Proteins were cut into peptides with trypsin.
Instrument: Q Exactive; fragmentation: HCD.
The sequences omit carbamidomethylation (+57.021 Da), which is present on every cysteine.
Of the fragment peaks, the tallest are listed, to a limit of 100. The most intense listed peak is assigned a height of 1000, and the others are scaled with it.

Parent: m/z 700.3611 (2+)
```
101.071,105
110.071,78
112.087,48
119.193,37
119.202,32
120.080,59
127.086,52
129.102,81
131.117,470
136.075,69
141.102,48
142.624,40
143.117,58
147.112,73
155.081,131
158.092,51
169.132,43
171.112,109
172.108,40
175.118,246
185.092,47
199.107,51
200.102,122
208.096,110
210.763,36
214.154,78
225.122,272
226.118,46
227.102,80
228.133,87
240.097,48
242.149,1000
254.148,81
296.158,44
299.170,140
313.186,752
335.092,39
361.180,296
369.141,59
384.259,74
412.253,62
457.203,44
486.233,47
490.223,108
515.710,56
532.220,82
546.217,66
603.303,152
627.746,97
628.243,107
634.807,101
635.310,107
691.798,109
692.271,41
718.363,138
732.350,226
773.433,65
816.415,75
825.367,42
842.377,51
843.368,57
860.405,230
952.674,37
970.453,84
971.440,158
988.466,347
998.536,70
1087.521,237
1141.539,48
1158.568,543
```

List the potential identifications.
IQAVQQELEGER 99%

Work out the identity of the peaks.
175.118 = y1, 361.180 = y3, 490.223 = y4, 603.303 = y5, 732.350 = y6, 860.405 = y7, 988.466 = y8, 1087.521 = y9, 1158.568 = y10, 242.149 = b2, 313.186 = b3, 412.253 = b4, 158.092 = y1-NH3, 970.453 = y8-H2O, 971.440 = y8-NH3, 1141.539 = y10-NH3, 634.807 = y11-H2O++, 635.310 = y11-NH3++, 225.122 = b2-NH3, 296.158 = b3-NH3, 214.154 = a2, 384.259 = a4, 143.117 = internal AV-CO, 171.112 = internal AV, 172.108 = internal QA-CO, 200.102 = internal QA, 228.133 = internal VQ, 299.170 = internal QAV, 101.071 = Q immonium, 112.087 = R-NH3 immonium

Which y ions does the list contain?
y1, y3, y4, y5, y6, y7, y8, y9 and y10.

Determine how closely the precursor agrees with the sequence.
Calculated m/z 700.3624 implies an error of -1.9 ppm.

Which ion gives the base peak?
m/z 242.149 represents b2, namely the first 2 residues (IQ), charge 1+.

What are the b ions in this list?
b2, b3 and b4.